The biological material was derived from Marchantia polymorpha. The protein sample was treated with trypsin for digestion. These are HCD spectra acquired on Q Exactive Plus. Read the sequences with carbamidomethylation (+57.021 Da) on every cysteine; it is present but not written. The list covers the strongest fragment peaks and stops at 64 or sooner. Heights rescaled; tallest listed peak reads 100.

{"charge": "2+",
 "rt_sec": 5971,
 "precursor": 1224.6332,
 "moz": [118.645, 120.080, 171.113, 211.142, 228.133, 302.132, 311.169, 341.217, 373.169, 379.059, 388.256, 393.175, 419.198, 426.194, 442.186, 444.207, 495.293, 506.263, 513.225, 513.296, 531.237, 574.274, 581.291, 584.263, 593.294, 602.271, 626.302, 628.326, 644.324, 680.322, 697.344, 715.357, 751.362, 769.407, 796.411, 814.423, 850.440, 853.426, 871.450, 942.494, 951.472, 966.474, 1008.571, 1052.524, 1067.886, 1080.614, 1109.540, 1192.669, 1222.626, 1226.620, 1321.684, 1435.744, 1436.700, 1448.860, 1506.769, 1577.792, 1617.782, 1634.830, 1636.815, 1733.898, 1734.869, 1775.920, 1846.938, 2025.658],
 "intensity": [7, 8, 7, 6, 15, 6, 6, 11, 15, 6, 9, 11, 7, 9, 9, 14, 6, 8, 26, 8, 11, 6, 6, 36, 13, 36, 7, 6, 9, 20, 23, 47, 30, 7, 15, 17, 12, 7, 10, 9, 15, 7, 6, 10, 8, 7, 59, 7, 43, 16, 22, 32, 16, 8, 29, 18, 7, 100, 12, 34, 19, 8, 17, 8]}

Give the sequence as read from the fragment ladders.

Precursor: m/z 1224.6332; charge: 2+; neutral mass: 2447.252 Da.

Take water plus a proton (19.018) as the start and read the y series from the C-terminus:
y? 393.175: +374.157 = a stretch of undetermined residues
y? 506.263: +113.088 = L/I
y? 593.294: +87.031 = S
y? 680.322: +87.028 = S
y? 751.362: +71.040 = A
y? 850.440: +99.078 = V
y? 951.472: +101.032 = T
y? 1052.524: +101.052 = T
y? 1109.540: +57.016 = G
y? 1222.626: +113.086 = L/I
y? 1321.684: +99.058 = V
y? 1435.744: +114.060 = N
y? 1506.769: +71.025 = A
y? 1577.792: +71.023 = A
y? 1634.830: +57.038 = G
y? 1733.898: +99.068 = V
Remainder from the last y ion to MH+: 714.36 = a stretch of undetermined residues

b ladder (N-terminus first), start = proton (1.007):
b? 302.132: +301.125 = perhaps D + W (order unknown)
b? 373.169: +71.037 = A
b? 444.207: +71.038 = A
b? 531.237: +87.030 = S
b? 602.271: +71.034 = A
b? 715.357: +113.086 = L/I
b? 814.423: +99.066 = V
b? 871.450: +57.027 = G
b? 942.494: +71.044 = A

Result: <301.125>AASALVGAANVLGTTVASSL<374.157>, incomplete where a mass is shown. L is written for L/I.

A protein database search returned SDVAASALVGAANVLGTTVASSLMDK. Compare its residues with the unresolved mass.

- SDV: calculated 301.127, observed 301.125
- MDK: calculated 374.162, observed 374.157
Total: 2447.258 Da calculated, 2447.252 Da from the precursor.

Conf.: confident
Peak annotations:
m/z 171.113: internal VA
m/z 228.133: internal VGA
m/z 302.132: b3
m/z 341.217: internal ALVG
m/z 373.169: b4
m/z 393.175: y3
m/z 426.194: b5-H2O
m/z 444.207: b5
m/z 506.263: y4
m/z 513.225: b6-H2O
m/z 531.237: b6
m/z 584.263: b7-H2O
m/z 593.294: y5
m/z 602.271: b7
m/z 680.322: y6
m/z 697.344: b8-H2O
m/z 715.357: b8
m/z 751.362: y7
m/z 796.411: b9-H2O
m/z 814.423: b9
m/z 850.440: y8
m/z 853.426: b10-H2O
m/z 871.450: b10
m/z 942.494: b11
m/z 951.472: y9
m/z 1052.524: y10
m/z 1109.540: y11
m/z 1222.626: y12
m/z 1226.620: b14
m/z 1321.684: y13
m/z 1435.744: y14
m/z 1506.769: y15
m/z 1577.792: y16
m/z 1617.782: y17-NH3
m/z 1634.830: y17
m/z 1733.898: y18